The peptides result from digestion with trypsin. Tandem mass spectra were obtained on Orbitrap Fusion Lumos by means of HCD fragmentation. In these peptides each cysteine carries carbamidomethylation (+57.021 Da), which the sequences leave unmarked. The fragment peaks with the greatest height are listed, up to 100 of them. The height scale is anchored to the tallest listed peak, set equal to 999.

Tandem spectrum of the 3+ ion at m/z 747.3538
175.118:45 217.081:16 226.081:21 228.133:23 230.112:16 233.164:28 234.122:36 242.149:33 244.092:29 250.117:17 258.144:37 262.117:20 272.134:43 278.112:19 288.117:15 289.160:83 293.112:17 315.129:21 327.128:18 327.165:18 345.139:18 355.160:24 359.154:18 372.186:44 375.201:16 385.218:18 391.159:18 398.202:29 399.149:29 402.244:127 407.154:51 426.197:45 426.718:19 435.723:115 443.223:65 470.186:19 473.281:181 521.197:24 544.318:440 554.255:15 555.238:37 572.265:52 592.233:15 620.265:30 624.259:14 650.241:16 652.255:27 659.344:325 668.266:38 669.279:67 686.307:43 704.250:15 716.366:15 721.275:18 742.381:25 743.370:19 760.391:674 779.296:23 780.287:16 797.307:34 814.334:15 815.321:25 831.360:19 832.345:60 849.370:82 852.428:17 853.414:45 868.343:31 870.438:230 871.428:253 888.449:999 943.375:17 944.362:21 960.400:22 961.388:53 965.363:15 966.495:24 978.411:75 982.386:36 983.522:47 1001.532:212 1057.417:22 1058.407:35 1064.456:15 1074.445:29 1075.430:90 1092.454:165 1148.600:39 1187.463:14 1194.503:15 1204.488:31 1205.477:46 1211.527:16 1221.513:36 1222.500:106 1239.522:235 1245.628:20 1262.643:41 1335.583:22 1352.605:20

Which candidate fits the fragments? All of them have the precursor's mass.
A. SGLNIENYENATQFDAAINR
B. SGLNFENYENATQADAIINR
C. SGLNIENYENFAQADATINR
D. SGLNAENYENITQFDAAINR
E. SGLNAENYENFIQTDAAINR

The answer is E. Looking at matched b and y ions, we get 8 for A, 7 for B, 8 for C, 16 for D and 21 for E.

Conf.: 0.99
Peak assignments:
175.118	y1
217.081	int TD
226.081	int EN-H2O
228.133	int LN
230.112	int QT
234.122	int NF-CO
242.149	int IQ
244.092	int EN
250.117	int NY-CO
258.144	b3
262.117	int NF
272.134	y2-NH3
278.112	int NY
288.117	int TDA
289.160	y2
293.112	int YE
315.129	int NAE
327.128	int QTD-H2O
345.139	int QTD
355.160	b4-NH3
359.154	int TDAA
372.186	b4
375.201	int NFI
385.218	y3-NH3
391.159	int ENF
402.244	y3
407.154	int ENY
426.197	b5-NH3
435.723	y8-H2O(2+)
443.223	b5
473.281	y4
521.197	int NYEN
544.318	y5
554.255	b6-H2O
555.238	b6-NH3
572.265	b6
659.344	y6
669.279	b7-NH3
686.307	b7
742.381	y7-H2O
743.370	y7-NH3
760.391	y7
831.360	b8-H2O
832.345	b8-NH3
849.370	b8
870.438	y8-H2O
871.428	y8-NH3
888.449	y8
960.400	b9-H2O
961.388	b9-NH3
978.411	b9
983.522	y9-H2O
1001.532	y9
1064.456	a10
1074.445	b10-H2O
1075.430	b10-NH3
1092.454	b10
1148.600	y10
1211.527	a11
1221.513	b11-H2O
1222.500	b11-NH3
1239.522	b11
1262.643	y11
1335.583	b12-NH3
1352.605	b12